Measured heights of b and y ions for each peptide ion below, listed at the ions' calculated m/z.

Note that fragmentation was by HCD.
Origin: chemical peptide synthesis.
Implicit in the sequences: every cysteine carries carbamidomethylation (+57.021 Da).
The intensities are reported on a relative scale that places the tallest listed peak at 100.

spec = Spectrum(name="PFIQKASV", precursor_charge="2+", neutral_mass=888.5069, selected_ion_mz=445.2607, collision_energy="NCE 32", msms={118.086: (19, "y(1)"), 205.118: (35, "y(2)"), 245.128: (100, "b(2)"), 276.155: (3, "y(3)"), 323.200: (1, "y(6)^2+"), 343.205: (6, "b(6)^2+"), 358.213: (22, "b(3)"), 386.721: (8, "b(7)^2+"), 396.734: (1, "y(7)^2+"), 404.250: (71, "y(4)"), 486.271: (17, "b(4)"), 532.309: (35, "y(5)"), 614.366: (6, "b(5)"), 645.393: (47, "y(6)"), 685.403: (7, "b(6)"), 772.435: (3, "b(7)"), 792.461: (32, "y(7)")})

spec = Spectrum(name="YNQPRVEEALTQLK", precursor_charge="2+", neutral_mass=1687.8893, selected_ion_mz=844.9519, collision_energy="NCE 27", msms={147.113: (50, "y(1)"), 260.197: (100, "y(2)"), 489.303: (50, "y(4)"), 544.262: (50, "b(9)^2+"), 600.804: (50, "b(10)^2+"), 651.328: (50, "b(11)^2+"), 1087.517: (50, "b(9)"), 1200.601: (100, "b(10)"), 1301.648: (100, "b(11)"), 1429.707: (100, "b(12)"), 1542.791: (50, "b(13)")})

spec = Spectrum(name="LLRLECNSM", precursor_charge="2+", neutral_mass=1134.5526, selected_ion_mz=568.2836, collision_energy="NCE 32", msms={150.058: (80, "y(1)"), 227.175: (13, "b(2)"), 237.090: (68, "y(2)"), 383.277: (31, "b(3)"), 450.242: (14, "b(7)^2+"), 493.758: (28, "b(8)^2+"), 511.164: (11, "y(4)"), 625.403: (91, "b(5)"), 785.434: (51, "b(6)"), 899.477: (100, "b(7)"), 909.392: (22, "y(7)"), 986.509: (47, "b(8)"), 1022.476: (16, "y(8)")})

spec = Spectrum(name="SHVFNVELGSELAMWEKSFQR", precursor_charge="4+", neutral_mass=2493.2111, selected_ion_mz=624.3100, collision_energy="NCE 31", msms={175.119: (9, "y(1)"), 225.098: (20, "b(2)"), 293.143: (4, "b(5)^2+"), 303.178: (3, "y(2)"), 324.167: (26, "b(3)"), 342.677: (7, "b(6)^2+"), 407.198: (8, "b(7)^2+"), 450.246: (5, "y(3)"), 463.740: (2, "b(8)^2+"), 471.235: (11, "b(4)"), 490.751: (9, "y(7)^2+"), 492.251: (2, "b(9)^2+"), 537.278: (22, "y(4)"), 556.271: (17, "y(8)^2+"), 561.284: (3, "y(14)^3+"), 585.278: (58, "b(5)"), 591.790: (28, "y(9)^2+"), 648.332: (35, "y(10)^2+"), 665.373: (20, "y(5)"), 682.331: (1, "b(18)^3+"), 684.346: (65, "b(6)"), 712.853: (20, "y(11)^2+"), 756.369: (29, "y(12)^2+"), 757.381: (11, "y(19)^3+"), 757.869: (2, "b(14)^2+"), 784.880: (100, "y(13)^2+"), 794.416: (26, "y(6)"), 813.389: (55, "b(7)"), 841.422: (45, "y(14)^2+"), 905.943: (9, "y(15)^2+"), 926.473: (3, "b(8)"), 980.495: (27, "y(7)"), 983.495: (2, "b(9)"), 1111.535: (19, "y(8)"), 1182.572: (16, "y(9)"), 1295.656: (4, "y(10)")})

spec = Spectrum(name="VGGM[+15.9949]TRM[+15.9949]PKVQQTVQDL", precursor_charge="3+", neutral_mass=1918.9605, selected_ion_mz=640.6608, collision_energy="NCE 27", msms={132.102: (57, "y(1)"), 157.097: (4, "b(2)"), 214.119: (2, "b(3)"), 247.129: (100, "y(2)"), 361.154: (5, "b(4)"), 375.187: (30, "y(3)"), 383.173: (2, "b(7)^2+"), 474.256: (3, "y(4)"), 495.747: (3, "b(9)^2+"), 545.281: (8, "b(10)^2+"), 609.310: (16, "b(11)^2+"), 618.303: (13, "b(6)"), 673.339: (33, "b(12)^2+"), 723.863: (77, "b(13)^2+"), 773.397: (85, "b(14)^2+"), 837.427: (54, "b(15)^2+"), 894.940: (60, "b(16)^2+"), 910.953: (8, "y(16)^2+"), 990.486: (5, "b(9)"), 1089.554: (7, "b(10)"), 1217.613: (4, "b(11)")})

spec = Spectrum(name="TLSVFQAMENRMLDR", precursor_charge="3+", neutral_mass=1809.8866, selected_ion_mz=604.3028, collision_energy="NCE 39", msms={175.119: (77, "y(1)"), 215.139: (38, "b(2)"), 290.146: (6, "y(2)"), 302.171: (10, "b(3)"), 402.711: (17, "y(6)^2+"), 532.752: (7, "y(8)^2+"), 534.270: (9, "y(4)"), 568.271: (18, "y(9)^2+"), 632.300: (18, "y(10)^2+"), 705.834: (62, "y(11)^2+"), 755.369: (20, "y(12)^2+"), 798.885: (100, "y(13)^2+"), 855.427: (4, "y(14)^2+"), 1064.498: (2, "y(8)"), 1135.535: (1, "y(9)")})

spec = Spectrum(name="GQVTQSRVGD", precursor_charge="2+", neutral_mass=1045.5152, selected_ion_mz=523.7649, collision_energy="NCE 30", msms={134.045: (2, "y(1)"), 186.087: (96, "b(2)"), 191.066: (4, "y(2)"), 285.156: (19, "b(3)"), 290.135: (3, "y(3)"), 331.167: (2, "y(6)^2+"), 379.201: (1, "b(7)^2+"), 381.691: (5, "y(7)^2+"), 386.203: (7, "b(4)"), 431.225: (4, "y(8)^2+"), 446.236: (6, "y(4)"), 514.262: (1, "b(5)"), 533.268: (28, "y(5)"), 661.326: (31, "y(6)"), 757.395: (6, "b(7)"), 762.374: (100, "y(7)"), 856.464: (3, "b(8)"), 861.442: (61, "y(8)")})

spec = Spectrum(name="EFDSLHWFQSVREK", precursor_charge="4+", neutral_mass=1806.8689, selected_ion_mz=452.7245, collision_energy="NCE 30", msms={147.113: (42, "y(1)"), 309.682: (5, "y(5)^2+"), 373.711: (11, "y(6)^2+"), 406.212: (48, "y(9)^3+"), 432.257: (36, "y(3)"), 443.907: (4, "y(10)^3+"), 447.246: (29, "y(7)^2+"), 472.918: (54, "y(11)^3+"), 511.260: (93, "y(12)^3+"), 531.325: (29, "y(4)"), 540.285: (52, "y(8)^2+"), 608.815: (72, "y(9)^2+"), 618.357: (100, "y(5)"), 639.283: (12, "b(10)^2+"), 665.357: (18, "y(10)^2+"), 708.873: (6, "y(11)^2+"), 746.416: (32, "y(6)"), 766.386: (6, "y(12)^2+"), 893.484: (20, "y(7)"), 1079.563: (17, "y(8)")})

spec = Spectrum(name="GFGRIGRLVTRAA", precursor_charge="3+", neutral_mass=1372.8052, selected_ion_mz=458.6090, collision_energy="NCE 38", msms={161.092: (29, "y(2)"), 205.097: (47, "b(2)"), 262.119: (6, "b(3)"), 317.193: (12, "y(3)"), 372.717: (100, "b(7)^2+"), 418.241: (88, "y(4)"), 422.262: (35, "y(8)^2+"), 429.259: (24, "b(8)^2+"), 478.804: (88, "y(9)^2+"), 517.309: (88, "y(5)"), 529.317: (35, "b(10)^2+"), 531.304: (12, "b(5)"), 585.365: (47, "y(11)^2+"), 588.325: (12, "b(6)"), 630.393: (88, "y(6)")})